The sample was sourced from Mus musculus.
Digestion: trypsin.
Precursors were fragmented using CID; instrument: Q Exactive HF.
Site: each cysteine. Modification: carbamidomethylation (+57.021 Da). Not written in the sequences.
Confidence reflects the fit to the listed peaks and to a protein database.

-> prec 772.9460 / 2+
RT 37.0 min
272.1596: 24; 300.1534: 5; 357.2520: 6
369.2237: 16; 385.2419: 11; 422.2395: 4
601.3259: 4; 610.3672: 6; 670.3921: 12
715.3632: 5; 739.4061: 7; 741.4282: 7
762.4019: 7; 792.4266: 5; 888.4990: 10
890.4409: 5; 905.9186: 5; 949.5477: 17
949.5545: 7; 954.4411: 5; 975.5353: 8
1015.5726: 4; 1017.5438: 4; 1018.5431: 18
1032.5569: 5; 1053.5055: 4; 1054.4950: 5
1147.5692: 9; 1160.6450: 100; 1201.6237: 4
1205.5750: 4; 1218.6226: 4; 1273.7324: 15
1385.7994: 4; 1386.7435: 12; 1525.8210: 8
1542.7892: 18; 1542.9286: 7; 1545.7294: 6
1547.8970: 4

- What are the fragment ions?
  y3: 369.2237
y5: 610.3672
y6: 739.4061
y8: 949.5477
y10: 1160.6450
b3: 272.1596
b4: 385.2419
b12: 1273.7324
a4: 357.2520
int. LPNP: 422.2395

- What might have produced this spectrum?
  SALLPNPLELQPPR
How sure: 99%